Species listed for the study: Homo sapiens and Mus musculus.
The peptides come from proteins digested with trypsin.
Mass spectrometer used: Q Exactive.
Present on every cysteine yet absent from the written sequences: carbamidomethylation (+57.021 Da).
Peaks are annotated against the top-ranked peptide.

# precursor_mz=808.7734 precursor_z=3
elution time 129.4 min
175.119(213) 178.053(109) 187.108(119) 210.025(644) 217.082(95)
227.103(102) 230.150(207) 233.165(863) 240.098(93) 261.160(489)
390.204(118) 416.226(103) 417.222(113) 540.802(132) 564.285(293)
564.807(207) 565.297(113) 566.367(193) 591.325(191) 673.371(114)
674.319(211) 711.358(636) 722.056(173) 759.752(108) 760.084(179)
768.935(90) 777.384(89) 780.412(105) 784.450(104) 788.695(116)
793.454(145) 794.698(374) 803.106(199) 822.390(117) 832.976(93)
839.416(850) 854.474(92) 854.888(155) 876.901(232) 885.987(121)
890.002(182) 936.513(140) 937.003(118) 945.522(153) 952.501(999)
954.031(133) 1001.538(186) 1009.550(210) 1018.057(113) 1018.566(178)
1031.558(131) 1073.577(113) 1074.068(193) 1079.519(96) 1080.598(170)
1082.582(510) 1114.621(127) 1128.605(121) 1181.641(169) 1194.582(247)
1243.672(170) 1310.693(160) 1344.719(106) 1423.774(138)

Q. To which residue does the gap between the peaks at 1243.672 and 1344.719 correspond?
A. The two peaks differ by 101.047; this matches threonine (T), residue mass 101.048.

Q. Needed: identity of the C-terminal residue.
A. Arginine, symbol R.

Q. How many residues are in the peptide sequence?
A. 19 amino acid residues.

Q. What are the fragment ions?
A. 175.119: y1+ +R, 417.222: y3+ +QN, 564.285: y4+ +F, 711.358: y5+ +F, 839.416: y6+ +Q, 952.501: y7+ +L, 1080.598: y8+ +K, 540.802: y8++, 1181.641: y9+ +T, 591.325: y9++, 1310.693: y10+ +E, 1423.774: y11+ +L, 768.935: y12++ +L, 832.976: y13++ +K, 890.002: y14++ +N, 954.031: y15++ +Q, 1018.057: y16++ +Q, 1082.582: y17++ +E, 722.056: y17+++, 759.752: y18+++ +L, 261.160: b2+ +FL, 390.204: b3+ +E, 1001.538: b8+, 1114.621: b9+ +L, 1243.672: b10+ +E, 1344.719: b11+ +T, 793.454: b13++ +KL, 822.390: y6-NH3+, 945.522: y15-NH3++, 1009.550: y16-NH3++, 1073.577: y17-H2O++, 1074.068: y17-NH3++, 784.450: b13-H2O++, 233.165: a2+, 803.106: prec-NH3+++, 230.150: internal-TK, 760.084: y18+++ 13C, 1018.566: y16++ 13C

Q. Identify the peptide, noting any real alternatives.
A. FLEQQNKLLETKLQFFQNR (almost certain)